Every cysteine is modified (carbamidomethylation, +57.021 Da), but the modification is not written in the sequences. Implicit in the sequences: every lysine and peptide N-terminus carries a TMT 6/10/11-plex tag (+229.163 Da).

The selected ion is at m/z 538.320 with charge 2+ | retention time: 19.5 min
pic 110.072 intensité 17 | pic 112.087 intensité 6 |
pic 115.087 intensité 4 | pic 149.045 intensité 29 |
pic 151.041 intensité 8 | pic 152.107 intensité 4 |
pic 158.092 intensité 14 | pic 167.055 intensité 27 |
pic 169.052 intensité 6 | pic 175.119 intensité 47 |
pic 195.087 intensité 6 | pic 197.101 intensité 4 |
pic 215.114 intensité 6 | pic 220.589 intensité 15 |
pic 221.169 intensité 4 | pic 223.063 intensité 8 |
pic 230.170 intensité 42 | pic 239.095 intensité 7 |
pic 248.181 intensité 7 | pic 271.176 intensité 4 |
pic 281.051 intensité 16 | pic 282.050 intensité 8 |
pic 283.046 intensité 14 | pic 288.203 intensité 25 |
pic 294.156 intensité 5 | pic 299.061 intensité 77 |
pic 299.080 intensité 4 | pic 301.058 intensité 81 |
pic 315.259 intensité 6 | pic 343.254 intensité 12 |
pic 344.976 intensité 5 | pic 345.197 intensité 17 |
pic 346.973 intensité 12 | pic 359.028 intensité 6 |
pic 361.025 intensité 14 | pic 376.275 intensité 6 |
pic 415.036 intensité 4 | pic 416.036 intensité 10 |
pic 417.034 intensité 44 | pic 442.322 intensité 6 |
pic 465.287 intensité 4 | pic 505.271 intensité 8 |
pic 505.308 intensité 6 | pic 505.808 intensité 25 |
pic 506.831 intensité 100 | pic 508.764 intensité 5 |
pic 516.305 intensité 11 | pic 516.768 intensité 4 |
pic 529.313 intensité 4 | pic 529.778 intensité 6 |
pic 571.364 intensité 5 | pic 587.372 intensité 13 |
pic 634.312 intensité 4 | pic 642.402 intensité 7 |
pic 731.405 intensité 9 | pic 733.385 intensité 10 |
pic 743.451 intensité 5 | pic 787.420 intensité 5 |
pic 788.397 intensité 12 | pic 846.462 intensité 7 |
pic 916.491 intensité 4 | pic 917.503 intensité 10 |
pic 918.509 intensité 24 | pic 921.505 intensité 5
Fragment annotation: 112.087 -> imm. R-NH3 | 158.092 -> y1-NH3 | 175.119 -> y1 | 215.114 -> y2-NH3 | 230.170 -> whole tag | 315.259 -> a1 | 343.254 -> b1 | 442.322 -> b2 | 505.271 -> y5 | 529.313 -> precursor-H2O^2 | 571.364 -> b3 | 634.312 -> y6 | 642.402 -> b4 | 733.385 -> y7 | 743.451 -> b5
Ranking: {"LVEATTGR": "highly likely, 90%"}
PTMs: only the fixed ones; Monoisotopic mass: 1074.6236 Da; Share of listed intensity explained: 20%; Backbone bonds with an ion: 6 of 7; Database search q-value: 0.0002; Organism: Oceanidesulfovibrio marinus; Order not shown by the fragments: T6-G7

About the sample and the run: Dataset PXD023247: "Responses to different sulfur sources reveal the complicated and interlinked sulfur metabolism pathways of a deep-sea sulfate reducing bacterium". Biological source: Oceanidesulfovibrio marinus. Conditions of this sample: run type: fraction series; strain: CS1; material: cells. The peptides come from proteins digested with trypsin. Setup: Q Exactive Plus, HCD.